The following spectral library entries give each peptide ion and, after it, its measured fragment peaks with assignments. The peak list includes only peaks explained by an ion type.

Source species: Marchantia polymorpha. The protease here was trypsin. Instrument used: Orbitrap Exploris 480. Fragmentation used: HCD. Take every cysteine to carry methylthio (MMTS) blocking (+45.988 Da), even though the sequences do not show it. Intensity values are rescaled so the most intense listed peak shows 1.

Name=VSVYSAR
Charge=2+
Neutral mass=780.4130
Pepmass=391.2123
#MZ;I(rel);annotation
682.351;1.00;y6
136.075;0.80;Imm-Y
496.251;0.74;y4
595.319;0.57;y5
159.113;0.46;a2
175.119;0.31;y1
187.107;0.26;b2
333.188;0.21;y3
158.092;0.10;y1-17
316.161;0.10;y3-17
169.097;0.08;b2-18
664.339;0.08;y6-18
479.224;0.07;y4-17
235.144;0.07;internal VY-28
229.129;0.07;y2-17
268.165;0.06;b3-18
246.156;0.04;y2
263.139;0.03;internal VY
478.240;0.03;y4-18
350.170;0.03;internal SVY
Match probability: 0.99